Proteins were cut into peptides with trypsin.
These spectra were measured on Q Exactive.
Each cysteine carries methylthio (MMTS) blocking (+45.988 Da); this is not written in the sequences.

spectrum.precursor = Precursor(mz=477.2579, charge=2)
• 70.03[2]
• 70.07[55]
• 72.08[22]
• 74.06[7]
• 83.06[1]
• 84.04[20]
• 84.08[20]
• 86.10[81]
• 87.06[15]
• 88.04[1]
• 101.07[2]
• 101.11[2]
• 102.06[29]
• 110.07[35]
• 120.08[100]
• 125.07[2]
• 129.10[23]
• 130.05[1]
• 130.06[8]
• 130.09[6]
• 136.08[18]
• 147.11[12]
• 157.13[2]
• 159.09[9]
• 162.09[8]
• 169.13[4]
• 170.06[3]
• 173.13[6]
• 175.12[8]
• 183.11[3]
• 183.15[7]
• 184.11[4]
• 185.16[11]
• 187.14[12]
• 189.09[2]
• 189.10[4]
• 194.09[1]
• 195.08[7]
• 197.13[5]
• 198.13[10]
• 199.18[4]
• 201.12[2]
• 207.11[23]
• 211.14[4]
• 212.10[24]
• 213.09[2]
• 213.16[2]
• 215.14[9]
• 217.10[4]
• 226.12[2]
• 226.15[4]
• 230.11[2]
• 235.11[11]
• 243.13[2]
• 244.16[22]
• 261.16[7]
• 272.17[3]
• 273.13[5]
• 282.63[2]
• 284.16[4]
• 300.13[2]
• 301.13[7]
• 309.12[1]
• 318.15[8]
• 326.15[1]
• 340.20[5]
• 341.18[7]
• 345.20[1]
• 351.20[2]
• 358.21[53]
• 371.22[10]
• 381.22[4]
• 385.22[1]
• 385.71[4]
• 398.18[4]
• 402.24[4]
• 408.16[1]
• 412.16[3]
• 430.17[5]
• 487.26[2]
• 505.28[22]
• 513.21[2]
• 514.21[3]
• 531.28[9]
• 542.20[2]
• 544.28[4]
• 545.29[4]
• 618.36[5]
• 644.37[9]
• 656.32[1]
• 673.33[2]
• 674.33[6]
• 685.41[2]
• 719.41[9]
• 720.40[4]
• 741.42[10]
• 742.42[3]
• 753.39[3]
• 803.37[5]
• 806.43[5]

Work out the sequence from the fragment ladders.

Precursor at m/z 477.2579 and 2+, hence neutral mass 952.501 Da.

Reading from the C-terminal end, the y series starts at water plus a proton (19.018):
y1 147.11: +128.09 = K
y2 261.16: +114.05 = N
y3 358.21: +97.05 = P
y4 505.28: +147.07 = F
y5 618.36: +113.08 = L/I
y6 719.41: +101.05 = T
y7 806.43: +87.02 = S
Intact peptide (MH+) less the final y ion: 147.08 = F

Result: FSTLFPNK, 952.502 Da (calculated). The mass differences alone cannot distinguish L from I.

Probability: 0.99
Peak annotations: {"immonium P": 70.07, "immonium T": 74.06, "immonium K-NH3": 84.08, "immonium L/I": 86.10, "immonium N": 87.06, "immonium K": 101.11, "immonium F": 120.08, "y1-H2O": 129.10, "y1-NH3": 130.09, "y1": 147.11, "internal-PN-CO": 184.11, "internal-TL-CO": 187.14, "internal-ST": 189.09, "internal-TL-H2O": 197.13, "a2": 207.11, "internal-PN": 212.10, "internal-TL": 215.14, "b2-H2O": 217.10, "b2": 235.11, "y2": 261.16, "b3-H2O": 318.15, "y3-H2O": 340.20, "y3-NH3": 341.18, "y6-H2O++": 351.20, "y3": 358.21, "y4-H2O": 487.26, "y4": 505.28, "y5": 618.36, "y6": 719.41, "y7": 806.43}